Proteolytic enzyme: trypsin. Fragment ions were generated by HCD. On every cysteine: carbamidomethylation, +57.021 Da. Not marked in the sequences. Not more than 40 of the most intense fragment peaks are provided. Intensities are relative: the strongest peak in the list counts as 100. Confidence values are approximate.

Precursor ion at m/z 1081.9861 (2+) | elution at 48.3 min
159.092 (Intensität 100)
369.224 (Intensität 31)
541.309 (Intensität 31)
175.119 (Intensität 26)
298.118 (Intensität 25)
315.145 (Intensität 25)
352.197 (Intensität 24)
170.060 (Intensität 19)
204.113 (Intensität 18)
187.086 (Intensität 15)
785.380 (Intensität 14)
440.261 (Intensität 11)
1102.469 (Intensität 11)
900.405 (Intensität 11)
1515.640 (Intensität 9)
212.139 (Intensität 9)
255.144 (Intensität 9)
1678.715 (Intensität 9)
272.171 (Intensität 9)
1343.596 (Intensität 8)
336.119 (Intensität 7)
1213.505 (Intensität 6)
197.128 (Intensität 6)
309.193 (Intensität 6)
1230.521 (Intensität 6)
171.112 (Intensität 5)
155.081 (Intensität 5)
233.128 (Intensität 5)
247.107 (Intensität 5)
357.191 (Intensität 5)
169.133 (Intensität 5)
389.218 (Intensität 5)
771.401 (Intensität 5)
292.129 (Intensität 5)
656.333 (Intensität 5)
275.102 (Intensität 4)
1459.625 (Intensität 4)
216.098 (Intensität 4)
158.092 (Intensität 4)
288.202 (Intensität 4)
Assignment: GIWQYGDIQSDDEDTAPPR
Probability: 99%
Competing matches: none in contention
Modified residues: none
Calculated monoisotopic mass: 2161.9552 Da
Share of listed intensity explained: 73%
Cleavages seen: 15 of 18
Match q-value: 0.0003
Neutral mass: 2161.958 Da
Matched peaks:
159.092 (Intensität 100) (imm(W))
369.224 (Intensität 31) (y3)
541.309 (Intensität 31) (y5)
175.119 (Intensität 26) (y1)
298.118 (Intensität 25) (?)
315.145 (Intensität 25) (internal WQ)
352.197 (Intensität 24) (y3-NH3)
170.060 (Intensität 19) (?)
204.113 (Intensität 18) (?)
187.086 (Intensität 15) (?)
785.380 (Intensität 14) (y7)
440.261 (Intensität 11) (y4)
1102.469 (Intensität 11) (y10)
900.405 (Intensität 11) (y8)
1515.640 (Intensität 9) (y14)
212.139 (Intensität 9) (?)
255.144 (Intensität 9) (y2-NH3)
1678.715 (Intensität 9) (y15)
272.171 (Intensität 9) (y2)
1343.596 (Intensität 8) (y12)
336.119 (Intensität 7) (internal YGD)
1213.505 (Intensität 6) (y11-NH3)
197.128 (Intensität 6) (?)
309.193 (Intensität 6) (?)
1230.521 (Intensität 6) (y11)
171.112 (Intensität 5) (b2)
155.081 (Intensität 5) (?)
233.128 (Intensität 5) (?)
247.107 (Intensität 5) (?)
357.191 (Intensität 5) (b3)
169.133 (Intensität 5) (?)
389.218 (Intensität 5) (?)
771.401 (Intensität 5) (?)
292.129 (Intensität 5) (internal QY)
656.333 (Intensität 5) (y6)
275.102 (Intensität 4) (?)
1459.625 (Intensität 4) (?)
216.098 (Intensität 4) (internal QS)
158.092 (Intensität 4) (y1-NH3)
288.202 (Intensität 4) (?)